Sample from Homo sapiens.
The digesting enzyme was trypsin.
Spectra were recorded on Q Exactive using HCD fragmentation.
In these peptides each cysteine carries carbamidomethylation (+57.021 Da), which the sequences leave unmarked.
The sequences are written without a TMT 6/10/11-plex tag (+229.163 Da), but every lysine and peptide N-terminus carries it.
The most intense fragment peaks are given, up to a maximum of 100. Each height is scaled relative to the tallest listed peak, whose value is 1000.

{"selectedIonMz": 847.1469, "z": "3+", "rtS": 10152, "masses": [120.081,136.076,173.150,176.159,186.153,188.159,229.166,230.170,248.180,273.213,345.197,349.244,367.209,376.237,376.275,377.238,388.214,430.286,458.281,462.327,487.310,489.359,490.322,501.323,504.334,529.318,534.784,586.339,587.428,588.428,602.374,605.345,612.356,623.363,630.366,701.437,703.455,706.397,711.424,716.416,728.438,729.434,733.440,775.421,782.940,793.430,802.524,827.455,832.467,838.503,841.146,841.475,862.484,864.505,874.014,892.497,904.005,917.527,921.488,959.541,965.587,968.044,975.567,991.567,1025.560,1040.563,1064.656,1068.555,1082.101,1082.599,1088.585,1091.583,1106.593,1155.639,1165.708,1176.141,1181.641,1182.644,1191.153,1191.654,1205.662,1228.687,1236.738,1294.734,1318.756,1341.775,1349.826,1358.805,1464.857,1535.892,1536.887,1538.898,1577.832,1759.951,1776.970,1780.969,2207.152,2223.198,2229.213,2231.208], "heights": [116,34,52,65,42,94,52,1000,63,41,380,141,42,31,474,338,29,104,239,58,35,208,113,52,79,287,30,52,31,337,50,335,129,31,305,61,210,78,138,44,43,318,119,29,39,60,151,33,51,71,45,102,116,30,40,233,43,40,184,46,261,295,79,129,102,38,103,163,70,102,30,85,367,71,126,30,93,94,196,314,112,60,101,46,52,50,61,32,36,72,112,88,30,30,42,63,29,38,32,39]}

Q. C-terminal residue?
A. Lysine, written K.

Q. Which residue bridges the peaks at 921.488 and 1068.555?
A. It works out to 147.067, which fits phenylalanine (F) (residue mass 147.068).

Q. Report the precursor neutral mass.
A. Applying (m/z − 1.00728) × 3 yields 2538.419 Da.

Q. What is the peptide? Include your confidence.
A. FIDTSQFILNRLEQTQK, probability 99%

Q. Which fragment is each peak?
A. 120.081 imm(F), 230.170 tag ion, 349.244 a1, 376.275 y1, 377.238 b1, 462.327 a2, 487.310 y2-NH3, 490.322 b2, 504.334 y2, 605.345 b3, 623.363 y8^2+, 706.397 b4, 716.416 y4-NH3, 733.440 y4, 775.421 b5-H2O, 782.940 b11^2+, 793.430 b5, 841.146 precursor-H2O^3+, 841.475 precursor-NH3^3+, 862.484 y5, 874.014 y12^2+, 904.005 b13^2+, 917.527 y13^2+, 921.488 b6, 959.541 y14-NH3^2+, 975.567 y6, 1025.560 y15^2+, 1040.563 a7, 1068.555 b7, 1082.101 y16^2+, 1082.599 y16^2+ isotope, 1181.641 b8, 1182.644 b8 isotope, 1228.687 y8-NH3, 1294.734 b9, 1341.775 y9-NH3, 1358.805 y9

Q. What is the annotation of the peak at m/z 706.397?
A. At m/z 706.397 the ion is b4, which denotes the first 4 residues (FIDT), charge 1+.

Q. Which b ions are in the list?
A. b1, b2, b3, b4, b5, b6, b7, b8, b9, b11 and b13.